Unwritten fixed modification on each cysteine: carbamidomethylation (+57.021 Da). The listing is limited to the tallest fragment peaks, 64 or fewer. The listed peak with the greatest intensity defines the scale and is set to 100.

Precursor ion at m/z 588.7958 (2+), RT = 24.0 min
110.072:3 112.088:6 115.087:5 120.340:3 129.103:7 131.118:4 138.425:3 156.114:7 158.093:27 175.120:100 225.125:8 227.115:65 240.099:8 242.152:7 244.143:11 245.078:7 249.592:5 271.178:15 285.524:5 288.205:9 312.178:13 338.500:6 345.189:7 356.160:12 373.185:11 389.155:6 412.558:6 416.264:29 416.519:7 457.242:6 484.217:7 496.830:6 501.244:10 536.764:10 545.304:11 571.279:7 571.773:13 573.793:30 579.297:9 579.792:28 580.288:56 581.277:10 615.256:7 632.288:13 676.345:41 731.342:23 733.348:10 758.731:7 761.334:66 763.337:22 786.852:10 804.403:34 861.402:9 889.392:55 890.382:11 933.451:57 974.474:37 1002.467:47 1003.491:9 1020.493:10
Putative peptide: SREQMEQLR (confident, 99%)
Molecular formula: C46H81N17O17S
Theoretical neutral mass: 1175.5717 Da
Cleavages seen: 7 of 8
Organism: Homo sapiens
Ions assigned:
175.120,y1 +R
288.205,y2 +L
416.264,y3 +Q
545.304,y4 +E
676.345,y5 +M
804.403,y6 +Q
933.451,y7 +E
244.143,b2 +SR
373.185,b3 +E
501.244,b4 +Q
632.288,b5 +M
761.334,b6 +E
889.392,b7 +Q
1002.467,b8 +L
158.093,y1-NH3
271.178,y2-NH3
536.764,y8-NH3^2+
227.115,b2-NH3
356.160,b3-NH3
484.217,b4-NH3
615.256,b5-NH3
345.189,a3
974.474,a8
579.792,parent-H2O^2+
580.288,parent-NH3^2+
242.152,internal QL
112.088,imm(R-NH3)

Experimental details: The sample originates from Homo sapiens. The digesting enzyme was trypsin. Fragmentation method: HCD.